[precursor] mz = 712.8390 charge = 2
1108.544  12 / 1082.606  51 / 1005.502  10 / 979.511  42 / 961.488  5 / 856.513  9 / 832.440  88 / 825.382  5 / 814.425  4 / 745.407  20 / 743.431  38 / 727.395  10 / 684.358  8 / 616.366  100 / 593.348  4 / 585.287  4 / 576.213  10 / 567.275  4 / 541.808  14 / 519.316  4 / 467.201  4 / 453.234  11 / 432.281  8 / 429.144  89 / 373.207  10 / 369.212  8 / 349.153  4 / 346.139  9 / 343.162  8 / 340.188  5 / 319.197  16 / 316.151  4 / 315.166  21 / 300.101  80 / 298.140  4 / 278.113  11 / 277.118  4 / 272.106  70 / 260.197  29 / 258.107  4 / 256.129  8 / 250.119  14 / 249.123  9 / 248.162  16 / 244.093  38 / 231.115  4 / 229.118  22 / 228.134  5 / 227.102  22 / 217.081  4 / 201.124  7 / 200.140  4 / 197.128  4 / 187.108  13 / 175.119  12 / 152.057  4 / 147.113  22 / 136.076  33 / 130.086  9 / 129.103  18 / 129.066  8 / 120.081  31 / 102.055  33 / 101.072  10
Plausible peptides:
  C[Carbamidomethyl]GVEFSEPSLATK, 99%
Mods: carbamidomethylation on C1; Calculated monoisotopic mass: 1423.6653 Da; Error: -1.3 ppm; Bonds covered: 10 of 12; From protein: Mitotic deacetylase-associated SANT domain protein (MIDEAS, Q6PJG2)
Matched peaks:
1108.544  12 y10 / 1082.606  51 unknown / 1005.502  10 unknown / 979.511  42 y9 / 961.488  5 y9-H2O / 856.513  9 unknown / 832.440  88 y8 / 825.382  5 unknown / 814.425  4 y8-H2O / 745.407  20 y7 / 743.431  38 unknown / 727.395  10 y7-H2O / 684.358  8 unknown / 616.366  100 y6 / 593.348  4 unknown / 585.287  4 unknown / 576.213  10 unknown / 567.275  4 unknown / 541.808  14 unknown / 519.316  4 y5 / 467.201  4 unknown / 453.234  11 unknown / 432.281  8 y4 / 429.144  89 unknown / 373.207  10 y7(2+) / 369.212  8 PSLA internal / 349.153  4 unknown / 346.139  9 unknown / 343.162  8 unknown / 340.188  5 unknown / 319.197  16 y3 / 316.151  4 unknown / 315.166  21 unknown / 300.101  80 unknown / 298.140  4 unknown / 278.113  11 unknown / 277.118  4 unknown / 272.106  70 unknown / 260.197  29 unknown / 258.107  4 unknown / 256.129  8 unknown / 250.119  14 unknown / 249.123  9 unknown / 248.162  16 y2 / 244.093  38 unknown / 231.115  4 unknown / 229.118  22 unknown / 228.134  5 unknown / 227.102  22 unknown / 217.081  4 unknown / 201.124  7 unknown / 200.140  4 unknown / 197.128  4 unknown / 187.108  13 unknown / 175.119  12 unknown / 152.057  4 unknown / 147.113  22 y1 / 136.076  33 unknown / 130.086  9 y1-NH3 / 129.103  18 y1-H2O / 129.066  8 unknown / 120.081  31 immonium F / 102.055  33 immonium E / 101.072  10 unknown

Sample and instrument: Taxon: Homo sapiens. The sample: run type: fraction series; strain: MHCC97H; material: cells; health: hepatocellular carcinoma; method: Q Exactive, data-dependent LC-MS/MS; fraction: fraction 2. Ions fragmented via HCD.